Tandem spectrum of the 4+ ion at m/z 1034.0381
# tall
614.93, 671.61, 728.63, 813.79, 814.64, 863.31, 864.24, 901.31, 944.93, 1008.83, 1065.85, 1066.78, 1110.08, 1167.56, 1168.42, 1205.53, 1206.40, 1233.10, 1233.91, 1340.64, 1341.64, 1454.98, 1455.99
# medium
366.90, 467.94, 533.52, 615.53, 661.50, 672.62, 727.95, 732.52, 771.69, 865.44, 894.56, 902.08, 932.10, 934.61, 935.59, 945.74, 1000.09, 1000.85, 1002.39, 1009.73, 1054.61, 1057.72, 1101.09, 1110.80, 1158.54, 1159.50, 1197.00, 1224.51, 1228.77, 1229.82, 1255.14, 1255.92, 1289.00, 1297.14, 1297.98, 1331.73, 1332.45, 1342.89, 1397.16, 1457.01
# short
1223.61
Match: [+304.2071]-ENLASDMYLISQMDSDQYVPITTVANLDHIK[+304.2071]
P(correct): 99%
Other candidates: none close
Mods: a TMTpro tag on the N-terminus and a TMTpro tag on K31; Formula: C169[13C]14H292N40[15N]4O59S2; Calculated monoisotopic mass: 4132.0994 Da; Cleavages seen: 16 of 30; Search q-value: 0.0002; Measured neutral mass: 4132.123 Da
Labelled peaks:
ion	m/z
y12++	813.79
y13++	863.31
y14++	944.93
y15++	1008.83
y17++	1110.08
y18++	1167.56
y19++	1233.10
y20++	1297.14
y21++	1340.64
y22++	1397.16
b3	661.50
b4	732.52
b4++	366.90
b6	934.61
b6++	467.94
b7	1065.85
b7++	533.52
b8	1228.77
b9	1341.64
b9++	671.61
b10	1454.98
b11++	771.69
b13++	901.31
b15++	1002.39
b18++	1205.53
y28+++ or y18-H2O++	1158.54
b6 iso1	935.59
b8 iso1	1229.82
b10 iso1	1455.99

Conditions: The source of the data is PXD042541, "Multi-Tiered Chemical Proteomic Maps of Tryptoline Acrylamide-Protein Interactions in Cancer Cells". The biological material was derived from Homo sapiens. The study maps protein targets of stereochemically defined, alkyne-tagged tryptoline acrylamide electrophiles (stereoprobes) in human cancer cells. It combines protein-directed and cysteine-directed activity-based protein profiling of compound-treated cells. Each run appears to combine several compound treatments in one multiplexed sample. The proteins had been digested by trypsin. The data were collected using CID fragmentation. Fragment tolerance: 0.5 m/z.